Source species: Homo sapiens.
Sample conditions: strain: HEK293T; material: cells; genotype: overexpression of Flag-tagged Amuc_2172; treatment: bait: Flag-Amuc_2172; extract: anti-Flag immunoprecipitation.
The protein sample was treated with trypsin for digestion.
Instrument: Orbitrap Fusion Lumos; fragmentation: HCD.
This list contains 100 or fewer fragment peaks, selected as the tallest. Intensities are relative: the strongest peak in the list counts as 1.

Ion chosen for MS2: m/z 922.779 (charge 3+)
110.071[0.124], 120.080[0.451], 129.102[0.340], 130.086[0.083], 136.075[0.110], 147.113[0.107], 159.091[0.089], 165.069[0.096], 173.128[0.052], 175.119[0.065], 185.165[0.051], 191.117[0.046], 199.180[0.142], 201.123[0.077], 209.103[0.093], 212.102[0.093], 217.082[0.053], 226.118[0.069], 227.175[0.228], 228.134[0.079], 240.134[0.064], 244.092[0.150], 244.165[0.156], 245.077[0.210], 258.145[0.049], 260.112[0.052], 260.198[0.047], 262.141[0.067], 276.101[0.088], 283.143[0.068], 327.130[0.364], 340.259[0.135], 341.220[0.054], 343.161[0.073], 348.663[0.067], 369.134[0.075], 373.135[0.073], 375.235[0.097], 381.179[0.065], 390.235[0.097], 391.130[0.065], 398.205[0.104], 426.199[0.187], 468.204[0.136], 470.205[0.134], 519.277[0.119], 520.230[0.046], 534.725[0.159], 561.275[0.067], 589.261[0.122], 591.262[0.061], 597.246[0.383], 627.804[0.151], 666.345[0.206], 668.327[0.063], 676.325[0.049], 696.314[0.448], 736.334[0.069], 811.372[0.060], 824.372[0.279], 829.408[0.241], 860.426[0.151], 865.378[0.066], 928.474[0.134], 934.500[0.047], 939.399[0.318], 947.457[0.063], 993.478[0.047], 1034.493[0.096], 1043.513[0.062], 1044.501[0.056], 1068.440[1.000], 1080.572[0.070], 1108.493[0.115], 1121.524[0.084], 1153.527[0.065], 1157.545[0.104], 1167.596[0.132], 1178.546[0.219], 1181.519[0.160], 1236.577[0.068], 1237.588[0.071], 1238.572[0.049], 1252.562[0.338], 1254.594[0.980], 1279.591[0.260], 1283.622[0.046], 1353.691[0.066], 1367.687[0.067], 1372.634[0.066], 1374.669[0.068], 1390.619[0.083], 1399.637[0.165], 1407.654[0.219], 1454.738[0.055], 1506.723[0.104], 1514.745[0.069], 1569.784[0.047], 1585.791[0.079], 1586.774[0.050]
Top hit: HAC[Carbamidomethyl]VEVQDEIAFIPNDVYFEKDK
Probability: 99%
Next best: none
PTMs: carbamidomethylation on C3; Molecular formula: C124H184N30O40S; Taxon: Homo sapiens; Neutral mass: 2765.315 Da
Annotated peaks:
110.071 → Imm-H
120.080 → Imm-F
129.102 → y1-H2O
130.086 → y1-NH3
136.075 → Imm-Y
147.113 → y1
209.103 → b2
212.102 → PN internal
217.082 → DE-CO internal
228.134 → VQ internal
240.134 → EK-H2O internal
244.092 → QD internal
245.077 → DE internal
258.145 → EK internal
262.141 → y2
327.130 → PND internal
343.161 → VQD internal
348.663 → b6²⁺
369.134 → b3
373.135 → QDE internal
390.235 → y3
426.199 → PNDV internal
468.204 → b4
470.205 → b8²⁺
519.277 → y4
534.725 → b9²⁺
589.261 → PNDVY internal
591.262 → b10²⁺
597.246 → b5
627.804 → y10²⁺
666.345 → y5
696.314 → b6
736.334 → PNDVYF internal
824.372 → b7
829.408 → y6
928.474 → y7
939.399 → b8
1043.513 → y8
1068.440 → b9
1153.527 → a10
1157.545 → y9
1181.519 → b10
1236.577 → y10-H2O
1237.588 → y10-NH3
1252.562 → b11
1254.594 → y10
1367.687 → y11
1399.637 → b12
1514.745 → y12
1585.791 → y13